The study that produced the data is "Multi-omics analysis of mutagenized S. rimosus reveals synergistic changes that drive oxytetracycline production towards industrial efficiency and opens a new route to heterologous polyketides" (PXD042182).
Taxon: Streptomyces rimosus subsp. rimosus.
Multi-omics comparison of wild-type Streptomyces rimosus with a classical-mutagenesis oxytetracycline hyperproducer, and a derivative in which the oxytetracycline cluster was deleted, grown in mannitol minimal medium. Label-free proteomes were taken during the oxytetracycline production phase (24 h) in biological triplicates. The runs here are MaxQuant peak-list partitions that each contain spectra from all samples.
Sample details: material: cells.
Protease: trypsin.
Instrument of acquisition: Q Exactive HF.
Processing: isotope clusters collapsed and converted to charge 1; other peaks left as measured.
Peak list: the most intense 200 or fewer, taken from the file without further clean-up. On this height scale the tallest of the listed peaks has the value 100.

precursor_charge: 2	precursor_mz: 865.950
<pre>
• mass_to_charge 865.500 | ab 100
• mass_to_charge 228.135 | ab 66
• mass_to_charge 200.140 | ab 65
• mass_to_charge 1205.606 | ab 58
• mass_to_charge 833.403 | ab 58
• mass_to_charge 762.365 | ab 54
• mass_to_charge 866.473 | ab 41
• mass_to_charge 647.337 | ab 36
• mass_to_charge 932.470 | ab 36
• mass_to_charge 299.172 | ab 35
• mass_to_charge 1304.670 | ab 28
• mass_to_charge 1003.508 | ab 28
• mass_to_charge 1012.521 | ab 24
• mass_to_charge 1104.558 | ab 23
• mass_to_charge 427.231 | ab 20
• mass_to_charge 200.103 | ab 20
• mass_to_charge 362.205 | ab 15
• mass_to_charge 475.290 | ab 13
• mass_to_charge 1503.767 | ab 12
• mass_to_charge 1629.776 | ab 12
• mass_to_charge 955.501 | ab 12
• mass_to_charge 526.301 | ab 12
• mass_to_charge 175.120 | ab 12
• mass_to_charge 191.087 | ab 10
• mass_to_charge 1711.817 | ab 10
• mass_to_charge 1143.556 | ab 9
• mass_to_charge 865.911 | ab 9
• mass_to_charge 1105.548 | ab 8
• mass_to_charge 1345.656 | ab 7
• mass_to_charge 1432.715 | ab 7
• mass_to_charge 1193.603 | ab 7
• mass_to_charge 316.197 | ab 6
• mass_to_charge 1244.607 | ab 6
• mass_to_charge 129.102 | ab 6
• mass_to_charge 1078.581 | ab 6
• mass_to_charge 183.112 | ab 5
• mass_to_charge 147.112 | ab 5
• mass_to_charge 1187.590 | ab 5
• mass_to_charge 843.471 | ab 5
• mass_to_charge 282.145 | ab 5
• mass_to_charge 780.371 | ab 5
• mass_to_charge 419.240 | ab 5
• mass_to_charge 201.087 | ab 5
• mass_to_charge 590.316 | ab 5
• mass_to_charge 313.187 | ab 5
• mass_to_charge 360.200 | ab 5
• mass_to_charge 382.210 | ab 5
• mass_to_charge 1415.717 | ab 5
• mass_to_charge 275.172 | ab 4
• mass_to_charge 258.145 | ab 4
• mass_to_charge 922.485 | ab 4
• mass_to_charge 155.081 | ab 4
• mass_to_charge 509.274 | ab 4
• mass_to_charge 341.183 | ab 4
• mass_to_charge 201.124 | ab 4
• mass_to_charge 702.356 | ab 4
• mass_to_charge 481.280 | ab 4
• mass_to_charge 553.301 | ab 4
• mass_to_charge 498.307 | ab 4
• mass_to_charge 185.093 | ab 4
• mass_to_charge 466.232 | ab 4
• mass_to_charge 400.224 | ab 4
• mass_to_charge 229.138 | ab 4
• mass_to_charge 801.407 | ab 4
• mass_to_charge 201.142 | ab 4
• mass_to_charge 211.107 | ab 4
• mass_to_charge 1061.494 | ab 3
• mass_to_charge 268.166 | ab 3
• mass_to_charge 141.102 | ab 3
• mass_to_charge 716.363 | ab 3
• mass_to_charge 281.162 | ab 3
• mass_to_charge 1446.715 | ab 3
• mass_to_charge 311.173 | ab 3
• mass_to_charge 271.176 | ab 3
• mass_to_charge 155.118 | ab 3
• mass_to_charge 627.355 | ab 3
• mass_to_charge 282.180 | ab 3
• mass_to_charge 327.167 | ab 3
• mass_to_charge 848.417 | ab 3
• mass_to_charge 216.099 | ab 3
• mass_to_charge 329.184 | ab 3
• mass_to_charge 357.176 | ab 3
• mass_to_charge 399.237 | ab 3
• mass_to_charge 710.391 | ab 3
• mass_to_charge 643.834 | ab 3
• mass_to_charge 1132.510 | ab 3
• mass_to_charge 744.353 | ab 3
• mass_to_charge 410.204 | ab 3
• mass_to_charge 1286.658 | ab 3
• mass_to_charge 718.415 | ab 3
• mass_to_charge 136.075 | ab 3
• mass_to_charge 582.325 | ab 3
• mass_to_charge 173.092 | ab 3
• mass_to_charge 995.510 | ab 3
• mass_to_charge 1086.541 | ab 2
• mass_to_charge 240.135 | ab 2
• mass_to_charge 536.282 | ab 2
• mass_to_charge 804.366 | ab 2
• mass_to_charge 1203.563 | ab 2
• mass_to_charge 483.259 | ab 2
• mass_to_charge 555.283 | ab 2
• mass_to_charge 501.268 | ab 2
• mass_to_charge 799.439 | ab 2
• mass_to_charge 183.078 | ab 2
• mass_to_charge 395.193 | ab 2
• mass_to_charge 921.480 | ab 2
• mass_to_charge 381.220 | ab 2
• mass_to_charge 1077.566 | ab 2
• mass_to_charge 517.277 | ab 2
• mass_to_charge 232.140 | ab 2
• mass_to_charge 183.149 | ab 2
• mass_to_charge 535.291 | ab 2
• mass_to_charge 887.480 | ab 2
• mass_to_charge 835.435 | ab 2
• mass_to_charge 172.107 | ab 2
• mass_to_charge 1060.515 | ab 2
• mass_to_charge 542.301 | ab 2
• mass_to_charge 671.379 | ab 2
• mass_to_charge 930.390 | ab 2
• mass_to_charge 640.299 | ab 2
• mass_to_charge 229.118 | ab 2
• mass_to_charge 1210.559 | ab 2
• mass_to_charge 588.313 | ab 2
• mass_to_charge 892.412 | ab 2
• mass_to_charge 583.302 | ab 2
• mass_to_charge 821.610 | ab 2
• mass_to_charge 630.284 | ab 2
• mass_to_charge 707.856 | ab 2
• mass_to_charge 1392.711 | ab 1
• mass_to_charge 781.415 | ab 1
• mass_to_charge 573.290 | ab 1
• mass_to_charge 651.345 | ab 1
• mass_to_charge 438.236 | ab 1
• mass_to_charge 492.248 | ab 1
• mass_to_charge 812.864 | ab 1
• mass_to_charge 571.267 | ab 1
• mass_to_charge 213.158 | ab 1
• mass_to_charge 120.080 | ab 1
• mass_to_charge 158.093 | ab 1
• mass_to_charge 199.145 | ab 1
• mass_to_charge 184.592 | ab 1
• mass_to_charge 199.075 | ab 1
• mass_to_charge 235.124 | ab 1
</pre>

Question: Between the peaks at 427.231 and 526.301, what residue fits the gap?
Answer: Gap 99.070: valine (V), residue mass 99.068.

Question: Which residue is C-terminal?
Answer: Lysine, written K.

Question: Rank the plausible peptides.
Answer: NIAQVTTAVAN(deam)GDLSQK (confidence 99%)

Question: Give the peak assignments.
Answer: y1 = 147.112; y2 = 275.172; y3 = 362.205; y4 = 475.290; y5 = 590.316; y6 = 647.337; y7 = 762.365; y8 = 833.403; y9 = 932.470; y10 = 1003.508; y11 = 1104.558; y12 = 1205.606; y13 = 1304.670; y15 = 1503.767; b2 = 228.135; b3 = 299.172; b4 = 427.231; b5 = 526.301; b8 = 799.439; y1-H2O = 129.102; y2-NH3 = 258.145; y5-NH3 = 573.290; y7-H2O = 744.353; y11-H2O = 1086.541; y12-H2O = 1187.590; y13-H2O = 1286.658; y13-H2O 2+ = 643.834; y14-NH3 = 1415.717; b2-NH3 = 211.107; b3-H2O = 281.162; b3-NH3 = 282.145; b4-NH3 = 410.204; b5-NH3 = 509.274; b7-H2O = 710.391; b8-H2O = 781.415; a2 = 200.140; a3 = 271.176; a4 = 399.237; a5 = 498.307; internal TA-H2O = 155.081; internal AQ-CO = 172.107; internal TA = 173.092; internal VT-H2O = 183.112; internal AQ = 200.103; internal VT = 201.124; internal SQ = 216.099; internal DL = 229.118; internal QVT-H2O = 311.173; internal IAQ = 313.187; internal QVT = 329.184; internal AVAN(deam) = 357.176; a2 iso1 = 201.142; b2 iso1 = 229.138

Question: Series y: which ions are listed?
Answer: y1, y2, y3, y4, y5, y6, y7, y8, y9, y10, y11, y12, y13 and y15.

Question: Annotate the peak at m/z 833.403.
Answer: m/z 833.403 corresponds to y8, i.e. the last 8 residues (ANGDLSQK), charge 1+.